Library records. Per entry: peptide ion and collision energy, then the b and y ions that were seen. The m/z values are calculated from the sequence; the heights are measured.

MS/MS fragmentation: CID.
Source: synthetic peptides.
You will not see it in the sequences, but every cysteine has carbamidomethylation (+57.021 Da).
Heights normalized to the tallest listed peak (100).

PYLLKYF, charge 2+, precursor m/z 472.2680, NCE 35
166.086	21	y1
261.123	52	b2
329.150	42	y2
342.210	1	y5++
374.207	33	b3
389.729	36	b6++
423.742	3	y6++
457.245	21	y3
487.292	13	b4
570.329	34	y4
615.386	27	b5
683.413	100	y5
778.450	34	b6
846.476	21	y6

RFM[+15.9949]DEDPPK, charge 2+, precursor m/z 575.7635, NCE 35
244.166	6	y2
341.218	75	y3
456.245	1	y4
566.239	6	b4
585.288	2	y5
695.282	2	b5
810.309	100	b6

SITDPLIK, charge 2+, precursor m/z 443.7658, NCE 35
147.113	1	y1
201.123	26	b2
302.171	2	b3
343.708	1	y6++
400.250	1	y7++
417.198	1	b4
470.334	3	y4
585.361	4	y5
686.408	100	y6
740.419	3	b7

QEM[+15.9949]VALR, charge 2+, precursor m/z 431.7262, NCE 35
175.119	31	y1
288.203	44	y2
303.176	19	y5++
359.240	100	y3
458.309	25	y4
605.344	12	y5

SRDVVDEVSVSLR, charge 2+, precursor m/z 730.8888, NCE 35
244.140	4	b2
288.203	1	y2
330.706	3	y6++
359.167	12	b3
375.235	7	y3
401.190	4	b7++
452.740	3	y8++
458.236	11	b4
474.303	5	y4
502.275	3	y9++
543.775	14	b10++
551.809	4	y10++
557.304	8	b5
561.336	8	y5
587.291	3	b11++
609.322	3	y11++
643.833	8	b12++
660.404	27	y6
672.331	100	b6
687.373	12	y12++
789.446	96	y7
801.374	16	b7
900.442	8	b8
904.473	19	y8
987.474	5	b9
1003.542	14	y9
1086.543	8	b10
1102.610	16	y10
1173.575	5	b11
1217.637	22	y11
1286.659	11	b12

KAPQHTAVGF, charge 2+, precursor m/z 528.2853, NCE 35
166.086	14	y1
200.139	7	b2
223.108	14	y2
297.192	7	b3
322.176	14	y3
332.182	3	b6++
367.701	14	b7++
380.193	3	y7++
393.213	7	y4
417.235	100	b8++
425.251	3	b4
428.719	10	y8++
445.746	69	b9++
464.238	14	y9++
494.261	7	y5
562.310	14	b5
631.320	17	y6
663.357	7	b6
734.394	24	b7
833.463	14	b8
856.431	28	y8
890.484	14	b9
927.468	31	y9

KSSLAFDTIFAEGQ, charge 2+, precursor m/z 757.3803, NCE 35
303.166	1	b3
333.140	14	y3
404.178	20	y4
416.250	6	b4
487.287	15	b5
551.246	65	y5
555.795	3	b10++
591.314	6	b11++
634.356	38	b6
655.835	17	b12++
664.330	16	y6
684.346	48	b13++
749.383	35	b7
765.378	4	y7
850.430	16	b8
880.405	21	y8
963.515	100	b9
1027.473	21	y9
1098.510	11	y10
1110.583	69	b10
1181.620	52	b11
1211.594	3	y11
1298.626	2	y12
1310.663	78	b12
1367.684	35	b13

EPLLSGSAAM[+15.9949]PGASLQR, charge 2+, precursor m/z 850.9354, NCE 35
303.178	2	y2
416.262	4	y3
453.271	2	b4
503.294	18	y4
540.303	2	b5
574.331	3	y5
624.804	2	y13++
631.352	3	y6
681.346	5	y14++
684.356	2	b7
728.405	100	y7
737.888	7	y15++
755.393	4	b8
786.414	3	y16++
826.430	5	b9
875.440	19	y8
946.477	17	y9
973.466	18	b10
1017.515	10	y10
1104.547	6	y11
1161.568	15	y12
1198.577	3	b13
1248.600	15	y13
1361.684	2	y14
1526.752	1	b16

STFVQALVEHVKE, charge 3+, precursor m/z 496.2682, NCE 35
189.087	5	b2
336.155	1	b3
370.701	3	y6++
427.243	1	y7++
435.224	1	b4
462.761	3	y8++
512.283	1	y4
526.790	9	y9++
576.325	23	y10++
641.325	2	y5
649.859	100	y11++
670.372	1	b12++
700.383	2	y12++
740.394	2	y6

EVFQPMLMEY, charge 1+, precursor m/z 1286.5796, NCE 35
504.245	3	b4
555.248	1	y4
601.298	2	b5
686.289	2	y5
732.339	7	b6
783.342	100	y6
845.423	36	b7
911.400	13	y7
976.463	65	b8
1058.469	13	y8
1105.506	89	b9

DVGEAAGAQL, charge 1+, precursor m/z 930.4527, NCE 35
388.219	4	y4
459.256	14	y5
472.204	3	b5
530.293	12	y6
543.241	24	b6
600.262	17	b7
659.336	1	y7
671.299	100	b8
716.357	18	y8
799.358	99	b9

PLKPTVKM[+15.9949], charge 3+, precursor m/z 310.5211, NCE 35
166.053	29	y1
197.112	14	y3++
211.144	21	b2
294.148	43	y2
296.162	71	y5++
339.239	14	b3
360.210	43	y6++
382.755	100	b7++
393.217	36	y3
416.752	86	y7++
494.264	7	y4
591.317	50	y5

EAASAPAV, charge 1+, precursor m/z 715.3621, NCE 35
272.124	6	b3
286.176	100	y3
357.213	11	y4
359.156	5	b4
430.193	72	b5
444.245	8	y5
515.282	6	y6
527.246	4	b6
598.283	17	b7

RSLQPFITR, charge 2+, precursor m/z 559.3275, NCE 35
175.119	42	y1
243.145	10	b4++
244.140	10	b2
276.167	13	y2
291.672	6	b5++
317.190	6	y5++
357.224	15	b3
365.206	19	b6++
381.219	4	y6++
389.251	46	y3
421.748	8	b7++
437.761	4	y7++
472.272	33	b8++
481.277	17	y8++
485.283	100	b4
536.319	29	y4
582.336	12	b5
633.372	58	y5
729.404	100	b6
761.430	19	y6
842.488	60	b7
874.515	37	y7
943.536	81	b8
961.547	69	y8